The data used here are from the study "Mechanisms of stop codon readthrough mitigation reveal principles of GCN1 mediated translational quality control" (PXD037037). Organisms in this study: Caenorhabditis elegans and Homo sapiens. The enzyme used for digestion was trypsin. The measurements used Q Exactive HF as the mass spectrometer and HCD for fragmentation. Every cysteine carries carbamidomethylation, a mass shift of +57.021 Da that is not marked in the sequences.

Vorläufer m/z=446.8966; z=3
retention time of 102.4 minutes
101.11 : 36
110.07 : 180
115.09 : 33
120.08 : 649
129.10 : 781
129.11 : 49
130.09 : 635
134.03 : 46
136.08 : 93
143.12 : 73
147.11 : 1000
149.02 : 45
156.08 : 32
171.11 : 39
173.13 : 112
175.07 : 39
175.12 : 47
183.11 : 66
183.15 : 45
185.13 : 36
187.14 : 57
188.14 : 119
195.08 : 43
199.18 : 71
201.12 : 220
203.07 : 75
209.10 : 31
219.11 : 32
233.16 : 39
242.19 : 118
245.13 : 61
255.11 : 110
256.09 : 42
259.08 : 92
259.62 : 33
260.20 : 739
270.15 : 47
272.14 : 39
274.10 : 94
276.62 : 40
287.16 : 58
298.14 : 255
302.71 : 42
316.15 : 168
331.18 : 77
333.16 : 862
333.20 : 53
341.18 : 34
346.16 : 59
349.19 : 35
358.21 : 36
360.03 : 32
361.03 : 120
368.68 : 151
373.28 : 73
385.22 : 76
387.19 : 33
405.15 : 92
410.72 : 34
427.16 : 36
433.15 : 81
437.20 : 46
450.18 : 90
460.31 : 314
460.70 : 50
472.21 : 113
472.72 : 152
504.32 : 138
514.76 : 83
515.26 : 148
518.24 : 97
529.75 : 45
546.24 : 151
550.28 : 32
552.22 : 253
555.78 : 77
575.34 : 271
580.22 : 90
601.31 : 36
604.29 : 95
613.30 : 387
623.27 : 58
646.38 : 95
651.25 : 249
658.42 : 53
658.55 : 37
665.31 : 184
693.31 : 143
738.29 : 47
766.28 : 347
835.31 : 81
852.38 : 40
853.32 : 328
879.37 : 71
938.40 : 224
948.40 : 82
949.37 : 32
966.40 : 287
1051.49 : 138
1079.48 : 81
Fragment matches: none made
Assignment: not identified
Measured neutral mass: 1337.668 Da